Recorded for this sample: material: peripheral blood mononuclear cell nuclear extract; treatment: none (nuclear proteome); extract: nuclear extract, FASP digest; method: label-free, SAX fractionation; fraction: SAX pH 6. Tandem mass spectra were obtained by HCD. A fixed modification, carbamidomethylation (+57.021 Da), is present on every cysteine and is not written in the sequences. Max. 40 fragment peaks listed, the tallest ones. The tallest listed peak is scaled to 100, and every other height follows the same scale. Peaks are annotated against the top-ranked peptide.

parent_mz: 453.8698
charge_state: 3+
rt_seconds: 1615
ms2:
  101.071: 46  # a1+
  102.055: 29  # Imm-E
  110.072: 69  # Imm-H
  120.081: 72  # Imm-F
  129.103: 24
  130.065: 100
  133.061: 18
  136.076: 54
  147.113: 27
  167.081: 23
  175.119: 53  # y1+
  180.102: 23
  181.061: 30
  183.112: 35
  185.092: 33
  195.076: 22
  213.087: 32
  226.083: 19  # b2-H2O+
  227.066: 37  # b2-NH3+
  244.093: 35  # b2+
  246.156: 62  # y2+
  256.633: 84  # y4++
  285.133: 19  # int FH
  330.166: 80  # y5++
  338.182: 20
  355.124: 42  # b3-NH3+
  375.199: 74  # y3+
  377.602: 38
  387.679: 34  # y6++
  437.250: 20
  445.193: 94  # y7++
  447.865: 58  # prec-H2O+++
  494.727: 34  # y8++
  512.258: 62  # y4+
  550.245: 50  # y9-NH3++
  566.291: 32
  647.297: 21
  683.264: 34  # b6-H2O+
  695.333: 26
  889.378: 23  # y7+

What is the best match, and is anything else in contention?
QDQVDDFHEAR
Match confidence: near certain, 99%